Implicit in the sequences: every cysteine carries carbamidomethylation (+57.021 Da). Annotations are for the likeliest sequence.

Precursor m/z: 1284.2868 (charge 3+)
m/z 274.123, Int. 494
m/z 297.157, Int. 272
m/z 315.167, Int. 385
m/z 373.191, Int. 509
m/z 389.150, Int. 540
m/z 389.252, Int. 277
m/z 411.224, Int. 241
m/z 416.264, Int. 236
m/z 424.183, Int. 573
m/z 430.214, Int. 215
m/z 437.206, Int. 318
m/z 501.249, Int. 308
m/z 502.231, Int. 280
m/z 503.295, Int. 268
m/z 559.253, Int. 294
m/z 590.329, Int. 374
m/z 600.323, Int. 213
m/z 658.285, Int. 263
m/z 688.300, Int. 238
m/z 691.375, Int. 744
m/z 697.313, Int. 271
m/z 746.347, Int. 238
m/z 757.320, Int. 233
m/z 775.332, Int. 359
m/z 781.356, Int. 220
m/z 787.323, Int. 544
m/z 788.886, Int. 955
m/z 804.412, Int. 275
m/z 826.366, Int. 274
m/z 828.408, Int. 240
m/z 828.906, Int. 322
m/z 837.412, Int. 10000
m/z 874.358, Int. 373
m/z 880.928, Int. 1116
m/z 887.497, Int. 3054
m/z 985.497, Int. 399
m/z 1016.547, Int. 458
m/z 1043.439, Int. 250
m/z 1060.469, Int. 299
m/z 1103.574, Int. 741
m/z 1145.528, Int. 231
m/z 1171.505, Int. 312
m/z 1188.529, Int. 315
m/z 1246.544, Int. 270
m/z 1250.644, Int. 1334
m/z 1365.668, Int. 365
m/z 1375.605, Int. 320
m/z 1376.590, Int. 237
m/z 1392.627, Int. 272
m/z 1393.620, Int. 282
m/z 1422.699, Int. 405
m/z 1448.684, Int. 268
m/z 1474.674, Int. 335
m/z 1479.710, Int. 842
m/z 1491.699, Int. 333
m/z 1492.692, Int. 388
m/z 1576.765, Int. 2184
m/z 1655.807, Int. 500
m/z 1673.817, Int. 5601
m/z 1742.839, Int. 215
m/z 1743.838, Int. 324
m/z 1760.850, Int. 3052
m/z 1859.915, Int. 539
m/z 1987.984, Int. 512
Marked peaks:
274.123,internal CL
315.167,internal GAVS
373.191,internal VCI
389.150,b3
389.252,y3
424.183,internal PPGGD
430.214,internal CIVG
502.231,b4
503.295,y4
559.253,b5
590.329,y5
688.300,b12-NH3++
691.375,y6
746.347,b13++
757.320,b7-H2O
775.332,b7
788.886,y15++
826.366,b14++
828.408,y16-H2O++
828.906,y16-NH3++
837.412,y16++
880.928,y17++
887.497,y8
1016.547,y9
1060.469,b9
1103.574,y10
1171.505,b10-NH3
1188.529,b10
1250.644,y11
1365.668,y12
1375.605,b12-NH3
1392.627,b12
1393.620,b12 M+1
1422.699,y13
1474.674,b13-NH3
1479.710,y14
1491.699,b13
1492.692,b13 M+1
1576.765,y15
1655.807,y16-H2O
1673.817,y16
1742.839,y17-H2O
1743.838,y17-NH3
1760.850,y17
1859.915,y18
1987.984,y20
ID: VECLGSENK(carb)QGFVCIVGAVSPPGGDFSEPVTSNTLR (90%)
PTMs: carbamylation on K9; Cleavages seen: 25 of 35; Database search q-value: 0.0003; From protein: A-type ATP synthase subunit A (atpA, Q6LYE7); Precursor neutral mass: 3849.839 Da; Order taken from the database: V1-C3, S6-E7, N8-K9, G11-F12, I15-V16, G17-A18, P29-V30, T34-R36

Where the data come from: Sample organism: Methanococcus maripaludis. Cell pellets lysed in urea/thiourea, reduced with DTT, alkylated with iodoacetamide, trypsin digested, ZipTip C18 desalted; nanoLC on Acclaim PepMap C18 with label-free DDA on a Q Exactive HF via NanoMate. Experimental condition: strain: JJ (DSM 2067); genome: CP026606; material: cells; medium: McSe medium. Proteolytic enzyme: trypsin. Ions fragmented via HCD.